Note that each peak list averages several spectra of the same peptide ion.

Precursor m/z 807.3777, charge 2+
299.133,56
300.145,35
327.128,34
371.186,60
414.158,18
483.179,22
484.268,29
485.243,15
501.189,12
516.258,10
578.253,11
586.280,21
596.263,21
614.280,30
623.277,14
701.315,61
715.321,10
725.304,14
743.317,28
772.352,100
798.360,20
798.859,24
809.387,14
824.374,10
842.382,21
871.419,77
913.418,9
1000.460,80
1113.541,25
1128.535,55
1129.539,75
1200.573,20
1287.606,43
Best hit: YYSSLEVASEYFR (99%)
Calculated mass: 1612.7409 Da | Bond coverage: 9 of 12 | Stretches of unproven order: Y11-R13
Identified fragments:
- a2, 299.133
- b2, 327.128
- b3, 414.158
- b4-H2O, 483.179
- y3, 485.243
- b4, 501.189
- a5, 586.280
- b5-H2O, 596.263
- b5, 614.280
- y5, 701.315
- a6, 715.321
- b6-H2O, 725.304
- b6, 743.317
- y6, 772.352
- parent-H2O²⁺, 798.360
- parent-NH3²⁺, 798.859
- b7-H2O, 824.374
- b7, 842.382
- y7, 871.419
- b8, 913.418
- b9, 1000.460
- y9, 1113.541
- y10, 1200.573
- y11, 1287.606

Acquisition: Taxon: Zea mays. Ion dissociation was performed by CID.